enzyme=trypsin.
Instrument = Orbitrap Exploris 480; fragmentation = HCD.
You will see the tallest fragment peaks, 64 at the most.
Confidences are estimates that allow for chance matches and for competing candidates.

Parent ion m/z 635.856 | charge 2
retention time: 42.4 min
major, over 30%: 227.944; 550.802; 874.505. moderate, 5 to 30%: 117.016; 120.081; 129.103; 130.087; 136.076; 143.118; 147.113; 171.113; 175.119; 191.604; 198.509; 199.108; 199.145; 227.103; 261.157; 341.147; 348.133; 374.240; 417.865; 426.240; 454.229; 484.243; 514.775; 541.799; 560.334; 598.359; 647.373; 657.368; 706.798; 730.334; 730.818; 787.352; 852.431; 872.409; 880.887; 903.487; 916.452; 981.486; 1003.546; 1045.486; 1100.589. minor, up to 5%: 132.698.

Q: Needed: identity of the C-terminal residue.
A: K (lysine).

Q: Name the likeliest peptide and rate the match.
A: GLPENISSVLNK, probability 0.99

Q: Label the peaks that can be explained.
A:
147.113	y1+
261.157	y2+
374.240	y3+
647.373	y6+
874.505	y8+
1003.546	y9+
1100.589	y10+
550.802	y10++
171.113	b2+
129.103	y1-H2O+
130.087	y1-NH3+
541.799	y10-H2O++
143.118	a2+
341.147	internal PEN
454.229	internal LPEN